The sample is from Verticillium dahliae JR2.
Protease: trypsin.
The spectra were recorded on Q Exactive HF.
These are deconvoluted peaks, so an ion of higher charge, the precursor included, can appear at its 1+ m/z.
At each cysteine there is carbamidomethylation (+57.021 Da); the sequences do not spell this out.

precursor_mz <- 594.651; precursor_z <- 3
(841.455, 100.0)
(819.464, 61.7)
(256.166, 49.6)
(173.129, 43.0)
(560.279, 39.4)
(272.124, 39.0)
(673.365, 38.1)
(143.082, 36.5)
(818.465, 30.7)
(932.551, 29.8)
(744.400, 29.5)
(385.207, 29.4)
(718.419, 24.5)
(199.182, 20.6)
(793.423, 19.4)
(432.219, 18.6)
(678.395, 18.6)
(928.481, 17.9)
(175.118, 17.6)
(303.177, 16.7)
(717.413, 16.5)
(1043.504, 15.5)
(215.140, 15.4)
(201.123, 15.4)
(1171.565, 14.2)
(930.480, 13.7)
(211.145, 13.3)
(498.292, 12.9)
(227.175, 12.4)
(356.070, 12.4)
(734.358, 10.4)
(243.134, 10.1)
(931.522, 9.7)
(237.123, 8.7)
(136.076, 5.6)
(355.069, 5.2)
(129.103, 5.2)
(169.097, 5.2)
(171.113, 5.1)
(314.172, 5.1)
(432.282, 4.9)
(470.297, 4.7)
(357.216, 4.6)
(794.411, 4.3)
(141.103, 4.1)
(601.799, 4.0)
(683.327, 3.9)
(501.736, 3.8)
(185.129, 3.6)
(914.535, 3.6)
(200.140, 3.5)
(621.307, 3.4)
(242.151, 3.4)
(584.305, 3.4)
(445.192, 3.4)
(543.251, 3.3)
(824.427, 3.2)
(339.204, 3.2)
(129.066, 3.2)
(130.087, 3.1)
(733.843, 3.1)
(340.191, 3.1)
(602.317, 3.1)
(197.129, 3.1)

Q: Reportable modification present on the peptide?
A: No reportable modification.

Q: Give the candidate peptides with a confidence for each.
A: AAELILGADSPALQEQR [confident]

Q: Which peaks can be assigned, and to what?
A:
internal GA: 129.066
internal PA-CO: 141.103
b2: 143.082
internal PA: 169.097
internal LG: 171.113
y1: 175.118
internal AL: 185.129
internal LI-CO: 199.182
internal EL-CO: 215.140
internal LI: 227.175
internal LQ: 242.151
internal EL: 243.134
b3: 272.124
y2: 303.177
internal AEL: 314.172
b4: 385.207
y3: 432.219
a5: 470.297
b5: 498.292
y4-NH3: 543.251
y4: 560.279
y5: 673.365
y6: 744.400
y7-NH3: 824.427
y7: 841.455
y8: 928.481
y9: 1043.504
y11: 1171.565